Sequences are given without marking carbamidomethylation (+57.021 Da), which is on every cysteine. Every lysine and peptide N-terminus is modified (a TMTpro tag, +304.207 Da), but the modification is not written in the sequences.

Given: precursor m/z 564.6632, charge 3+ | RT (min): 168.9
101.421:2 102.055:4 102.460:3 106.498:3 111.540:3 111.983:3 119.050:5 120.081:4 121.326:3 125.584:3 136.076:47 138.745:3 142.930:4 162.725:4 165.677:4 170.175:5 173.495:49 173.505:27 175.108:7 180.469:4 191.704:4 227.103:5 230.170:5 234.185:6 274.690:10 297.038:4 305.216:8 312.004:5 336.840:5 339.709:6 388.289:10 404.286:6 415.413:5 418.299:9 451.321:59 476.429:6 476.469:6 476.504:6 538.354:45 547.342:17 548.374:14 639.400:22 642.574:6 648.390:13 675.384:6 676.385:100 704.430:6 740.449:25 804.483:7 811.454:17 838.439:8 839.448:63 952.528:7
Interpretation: LEEYITTSK - firm, 99%
PTMs: only the fixed ones
Theoretical neutral mass: 1690.9638 Da
Precursor error: +2.3 ppm
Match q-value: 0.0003
Protein match: Structural maintenance of chromosomes protein 1A (Smc1a, Q9CU62)
Protein positions: 438-446
Protein's organism: Mus musculus
Neutral mass: 1690.968 Da
Fragment annotation: b3+ = 676.39 | b4+ = 839.45 | y1+ = 451.32 | Y immonium = 136.08 | y2+ = 538.35 | y4+ = 740.45 | y3+ = 639.40 | b2+ = 547.34 | a4+ = 811.45 | a3+ = 648.39 | b1+ = 418.30 | tag ion = 305.22 | b5+ = 952.53 | E immonium = 102.06

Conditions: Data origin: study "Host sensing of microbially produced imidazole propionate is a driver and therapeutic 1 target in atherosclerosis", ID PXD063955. The sample under study is from Mus musculus. Proteolytic enzyme: trypsin. Recorded with HCD fragmentation (instrument: Orbitrap Fusion).